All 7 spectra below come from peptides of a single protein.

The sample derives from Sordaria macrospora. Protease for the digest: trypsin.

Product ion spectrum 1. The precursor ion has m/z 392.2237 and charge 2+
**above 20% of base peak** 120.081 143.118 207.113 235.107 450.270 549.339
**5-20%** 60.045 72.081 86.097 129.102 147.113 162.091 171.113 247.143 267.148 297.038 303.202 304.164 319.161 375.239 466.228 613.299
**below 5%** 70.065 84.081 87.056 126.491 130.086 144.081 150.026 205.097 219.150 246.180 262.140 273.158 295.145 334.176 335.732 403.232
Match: SFVFGVK, secure
Ion assignments: 60.045 -> a1 | 72.081 -> immonium V | 84.081 -> immonium K-NH3 | 120.081 -> immonium F | 129.102 -> y1-H2O | 130.086 -> y1-NH3 | 147.113 -> y1 | 205.097 -> int. FG | 207.113 -> a2 | 219.150 -> int. FV-CO | 235.107 -> b2 | 246.180 -> y2 | 247.143 -> int. FV | 303.202 -> y3 | 304.164 -> int. VFG | 334.176 -> b3 | 403.232 -> int. VFGV | 450.270 -> y4 | 549.339 -> y5

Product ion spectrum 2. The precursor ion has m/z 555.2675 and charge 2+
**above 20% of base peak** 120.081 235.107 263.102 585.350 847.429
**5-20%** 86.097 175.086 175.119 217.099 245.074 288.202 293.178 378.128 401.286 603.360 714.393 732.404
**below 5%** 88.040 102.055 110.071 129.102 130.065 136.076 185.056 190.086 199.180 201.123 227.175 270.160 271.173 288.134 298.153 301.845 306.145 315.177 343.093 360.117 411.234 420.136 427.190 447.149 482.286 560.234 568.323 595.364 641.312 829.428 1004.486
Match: DFDEW(+15.99)ILR, probable
Ion assignments: 86.097 -> immonium L/I | 88.040 -> a1 | 102.055 -> immonium E | 120.081 -> immonium F | 175.119 -> y1 | 199.180 -> int. IL-CO | 227.175 -> int. IL | 235.107 -> a2 | 245.074 -> int. DE | 263.102 -> b2 | 271.173 -> y2-NH3 | 288.202 -> y2 | 360.117 -> b3-H2O | 378.128 -> b3 | 401.286 -> y3 | 447.149 -> int. DEW(+15.99) | 560.234 -> int. DEW(+15.99)I | 585.350 -> y4-H2O | 603.360 -> y4 | 714.393 -> y5-H2O | 732.404 -> y5 | 847.429 -> y6

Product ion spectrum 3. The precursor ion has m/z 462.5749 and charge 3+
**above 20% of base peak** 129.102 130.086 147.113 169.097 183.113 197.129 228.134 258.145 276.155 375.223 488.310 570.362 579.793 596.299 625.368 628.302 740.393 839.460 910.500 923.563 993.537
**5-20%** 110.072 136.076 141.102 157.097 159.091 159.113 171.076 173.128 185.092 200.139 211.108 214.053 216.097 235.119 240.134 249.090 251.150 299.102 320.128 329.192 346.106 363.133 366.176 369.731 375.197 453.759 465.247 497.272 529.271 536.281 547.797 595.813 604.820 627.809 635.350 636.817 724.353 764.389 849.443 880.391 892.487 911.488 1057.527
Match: INTM(+15.99)AVDHLVEK, secure
Ion assignments: 110.072 -> immonium H | 129.102 -> y1-H2O | 130.086 -> y1-NH3 | 147.113 -> y1 | 200.139 -> a2 | 211.108 -> b2-NH3 | 216.097 -> int. NT | 228.134 -> b2 | 249.090 -> int. TM(+15.99) | 251.150 -> int. HL | 258.145 -> y2-H2O | 276.155 -> y2 | 320.128 -> int. TM(+15.99)A | 363.133 -> int. NTM(+15.99) | 366.176 -> int. DHL | 375.223 -> y3 | 465.247 -> int. VDHL | 488.310 -> y4 | 497.272 -> y9-CH4SO++ | 529.271 -> y9++ | 547.797 -> y10-CH4SO++ | 579.793 -> y10++ | 604.820 -> y11-CH4SO++ | 625.368 -> y5 | 627.809 -> y11-H2O++ | 636.817 -> y11++ | 740.393 -> y6 | 839.460 -> y7 | 880.391 -> b8-H2O | 892.487 -> y8-H2O | 910.500 -> y8 | 993.537 -> y9-CH4SO | 1057.527 -> y9

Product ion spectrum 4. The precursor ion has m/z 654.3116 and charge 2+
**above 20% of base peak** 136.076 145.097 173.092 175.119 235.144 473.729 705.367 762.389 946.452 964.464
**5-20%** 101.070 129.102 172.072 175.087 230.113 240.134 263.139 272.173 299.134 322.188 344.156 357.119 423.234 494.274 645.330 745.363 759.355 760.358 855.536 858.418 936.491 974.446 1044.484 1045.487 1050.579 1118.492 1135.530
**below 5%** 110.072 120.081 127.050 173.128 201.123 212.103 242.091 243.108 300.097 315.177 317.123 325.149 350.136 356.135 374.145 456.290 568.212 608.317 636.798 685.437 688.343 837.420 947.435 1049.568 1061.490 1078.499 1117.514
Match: TAGNW(+15.99)GPNATFR, probable
Ion assignments: 120.081 -> immonium F | 145.097 -> a2 | 172.072 -> int. GN | 173.092 -> b2 | 175.119 -> y1 | 212.103 -> b3-H2O | 230.113 -> b3 | 243.108 -> int. AGN | 317.123 -> int. NW(+15.99) | 322.188 -> y2 | 344.156 -> b4 | 374.145 -> int. GNW(+15.99) | 423.234 -> y3 | 473.729 -> y8-H2O++ | 494.274 -> y4 | 608.317 -> y5 | 688.343 -> y6-NH3 | 705.367 -> y6 | 745.363 -> y7-NH3 | 762.389 -> y7 | 946.452 -> y8-H2O | 947.435 -> y8-NH3 | 964.464 -> y8 | 1061.490 -> y9-NH3 | 1078.499 -> y9 | 1117.514 -> y10-H2O | 1118.492 -> y10-NH3 | 1135.530 -> y10

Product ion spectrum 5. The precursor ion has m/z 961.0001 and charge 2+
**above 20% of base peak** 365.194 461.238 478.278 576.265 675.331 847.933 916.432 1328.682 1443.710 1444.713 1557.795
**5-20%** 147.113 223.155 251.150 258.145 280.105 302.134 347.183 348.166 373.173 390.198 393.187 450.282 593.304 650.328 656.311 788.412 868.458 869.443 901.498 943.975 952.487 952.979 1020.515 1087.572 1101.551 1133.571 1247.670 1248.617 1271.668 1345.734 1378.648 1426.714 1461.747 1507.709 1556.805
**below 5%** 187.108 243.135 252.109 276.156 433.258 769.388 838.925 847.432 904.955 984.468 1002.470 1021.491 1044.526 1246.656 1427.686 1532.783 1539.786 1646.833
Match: LNHIN(+0.98)GPSWLIVDANEK, probable
Ion assignments: 147.113 -> y1 | 223.155 -> int. HI-CO | 251.150 -> int. HI | 252.109 -> int. NH | 258.145 -> y2-H2O | 276.156 -> y2 | 347.183 -> b3-H2O | 348.166 -> b3-NH3 | 365.194 -> b3 | 373.173 -> y3-NH3 | 390.198 -> y3 | 450.282 -> a4 | 461.238 -> y4 | 478.278 -> b4 | 576.265 -> y5 | 593.304 -> b5 | 650.328 -> b6 | 675.331 -> y6 | 788.412 -> y7 | 838.925 -> y15-NH3++ | 847.432 -> y15++ | 901.498 -> y8 | 952.487 -> p-NH3++ | 1002.470 -> b9-H2O | 1087.572 -> y9 | 1133.571 -> b10 | 1246.656 -> b11 | 1271.668 -> y11 | 1328.682 -> y12 | 1345.734 -> b12 | 1443.710 -> y13 | 1444.713 -> y13 isotope | 1539.786 -> y14-NH3 | 1556.805 -> y14

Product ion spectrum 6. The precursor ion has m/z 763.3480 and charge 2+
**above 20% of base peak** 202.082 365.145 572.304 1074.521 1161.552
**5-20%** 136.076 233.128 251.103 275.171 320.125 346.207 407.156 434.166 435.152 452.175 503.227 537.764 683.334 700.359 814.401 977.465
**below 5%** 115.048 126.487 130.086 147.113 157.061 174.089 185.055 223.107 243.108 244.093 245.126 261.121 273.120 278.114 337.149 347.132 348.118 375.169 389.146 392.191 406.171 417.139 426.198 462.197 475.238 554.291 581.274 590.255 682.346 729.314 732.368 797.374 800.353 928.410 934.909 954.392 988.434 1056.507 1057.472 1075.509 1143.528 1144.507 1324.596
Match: SNYSPYNQPEAGAK, secure
Ion assignments: 130.086 -> y1-NH3 | 136.076 -> immonium Y | 147.113 -> y1 | 174.089 -> a2 | 185.055 -> b2-NH3 | 202.082 -> b2 | 223.107 -> int. YS-CO | 233.128 -> int. PY-CO | 243.108 -> int. NQ | 251.103 -> int. YS | 261.121 -> int. PY | 275.171 -> y3 | 278.114 -> int. NY | 337.149 -> a3 | 346.207 -> y4 | 347.132 -> b3-H2O | 348.118 -> b3-NH3 | 365.145 -> b3 | 406.171 -> int. YNQ | 426.198 -> int. QPEA | 434.166 -> b4-H2O | 435.152 -> b4-NH3 | 452.175 -> b4 | 462.197 -> int. NYSP | 503.227 -> int. PYNQ | 537.764 -> y10++ | 554.291 -> y6-H2O | 572.304 -> y6 | 581.274 -> y11++ | 682.346 -> y7-H2O | 683.334 -> y7-NH3 | 700.359 -> y7 | 729.314 -> int. PYNQPE | 797.374 -> y8-NH3 | 814.401 -> y8 | 954.392 -> b8 | 977.465 -> y9 | 1056.507 -> y10-H2O | 1074.521 -> y10 | 1143.528 -> y11-H2O | 1161.552 -> y11

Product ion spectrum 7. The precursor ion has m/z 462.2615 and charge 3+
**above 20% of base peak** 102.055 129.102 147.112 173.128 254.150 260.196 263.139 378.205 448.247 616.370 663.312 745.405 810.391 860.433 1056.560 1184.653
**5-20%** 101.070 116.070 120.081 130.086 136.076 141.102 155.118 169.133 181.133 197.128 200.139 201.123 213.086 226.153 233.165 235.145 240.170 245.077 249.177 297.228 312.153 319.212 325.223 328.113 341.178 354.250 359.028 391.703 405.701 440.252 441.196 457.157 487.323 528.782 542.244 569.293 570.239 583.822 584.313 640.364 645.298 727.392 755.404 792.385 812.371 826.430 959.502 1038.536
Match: TVKPVDEENLLK, secure
Ion assignments: 102.055 -> immonium E | 129.102 -> y1-H2O | 130.086 -> y1-NH3 | 147.112 -> y1 | 173.128 -> a2 | 201.123 -> b2 | 260.196 -> y2 | 312.153 -> int. PVD | 325.223 -> int. VKP | 440.252 -> int. KPVD | 441.196 -> int. PVDE | 487.323 -> y4 | 528.782 -> y9++ | 570.239 -> int. PVDEE | 583.822 -> y10-H2O++ | 584.313 -> y10-NH3++ | 616.370 -> y5 | 640.364 -> b6 | 727.392 -> y6-H2O | 745.405 -> y6 | 860.433 -> y7 | 959.502 -> y8 | 1038.536 -> y9-H2O | 1056.560 -> y9 | 1184.653 -> y10

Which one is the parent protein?
Amine oxidase domain-containing protein (SMACR_02507, A0A8S8ZV60).

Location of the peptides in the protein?
LNHINGPSWLIVDANEK (24-40), DFDEWILR (139-146), TAGNWGPNATFR (198-209), INTMAVDHLVEK (264-275), SNYSPYNQPEAGAK (330-343), TVKPVDEENLLK (376-387), SFVFGVK (498-504).

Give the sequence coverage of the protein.
They account for 82 of the protein's 517 residues (16%).